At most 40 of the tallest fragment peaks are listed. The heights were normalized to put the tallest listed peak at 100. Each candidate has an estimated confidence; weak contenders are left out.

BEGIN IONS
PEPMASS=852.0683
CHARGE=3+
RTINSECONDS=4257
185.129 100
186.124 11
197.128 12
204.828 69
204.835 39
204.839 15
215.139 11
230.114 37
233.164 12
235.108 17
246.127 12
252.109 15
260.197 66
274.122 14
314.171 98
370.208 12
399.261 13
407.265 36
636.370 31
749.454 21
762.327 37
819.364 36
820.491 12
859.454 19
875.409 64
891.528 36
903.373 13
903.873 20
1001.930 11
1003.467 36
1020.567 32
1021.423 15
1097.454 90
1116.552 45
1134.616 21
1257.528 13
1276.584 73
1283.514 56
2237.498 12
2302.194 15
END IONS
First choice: FDEGRVDYDGEHNEAAITQFIK
Match probability: 99%
Modifications: none; Theoretical neutral mass: 2553.1772 Da; Bonds covered: 11 of 21; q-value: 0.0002; Precursor neutral mass: 2553.183 Da; Order not fixed by the main ion series: F1-D7, Y8-D9, G10-E11, T18-Q19, I21-K22
Ion assignments: a2 = 235.108; y2 = 260.197; y3 = 407.265; y5 = 636.370; y6 = 749.454; b7 = 819.364; y7 = 820.491; y8 = 891.528; b16^2 = 903.373; b16^2 isotope = 903.873; b18-17^2 = 1001.930; y9 = 1020.567; b9 = 1097.454; y10 = 1134.616; b11 = 1283.514

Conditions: The proteins had been digested by trypsin. Data acquired on Q Exactive.